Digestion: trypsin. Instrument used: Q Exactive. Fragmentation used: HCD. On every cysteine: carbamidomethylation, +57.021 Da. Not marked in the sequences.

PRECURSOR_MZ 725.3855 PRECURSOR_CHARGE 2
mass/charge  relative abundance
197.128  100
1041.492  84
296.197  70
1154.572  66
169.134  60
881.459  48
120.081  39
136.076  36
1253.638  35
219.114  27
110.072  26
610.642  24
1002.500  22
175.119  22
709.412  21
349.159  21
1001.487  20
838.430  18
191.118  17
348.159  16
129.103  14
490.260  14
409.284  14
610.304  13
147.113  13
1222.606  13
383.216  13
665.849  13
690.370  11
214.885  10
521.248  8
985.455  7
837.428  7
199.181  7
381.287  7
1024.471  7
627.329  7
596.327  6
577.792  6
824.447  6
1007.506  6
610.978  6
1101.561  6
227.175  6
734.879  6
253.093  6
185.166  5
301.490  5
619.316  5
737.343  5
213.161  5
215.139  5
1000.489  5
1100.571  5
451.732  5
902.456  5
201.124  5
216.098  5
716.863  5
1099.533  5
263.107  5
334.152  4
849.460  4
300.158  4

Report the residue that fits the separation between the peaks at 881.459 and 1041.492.
The distance between the peaks is 160.033, which fits the residue mass of cysteine (C) with carbamidomethylation, 160.031.

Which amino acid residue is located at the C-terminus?
R, arginine.

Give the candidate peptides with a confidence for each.
PVVLCGDLNVAHR
Confidence: high
Next best: none close

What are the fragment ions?
110.072 is imm. H | 169.134 is a(2) | 175.119 is y(1) | 185.166 is int(VL-CO) | 197.128 is b(2) | 213.161 is int(VL) | 296.197 is b(3) | 381.287 is a(4) | 383.216 is y(3) | 409.284 is b(4) | 521.248 is y(9) 2+ | 577.792 is y(10) 2+ | 596.327 is y(5) | 627.329 is y(11) 2+ | 709.412 is y(6) | 824.447 is y(7) | 881.459 is y(8) | 1024.471 is y(9)-NH3 | 1041.492 is y(9) | 1154.572 is y(10) | 1253.638 is y(11)

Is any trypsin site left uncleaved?
None present.

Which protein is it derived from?
exodeoxyribonuclease III (chApex1, B3Y932, Gallus gallus), residues 187 to 199.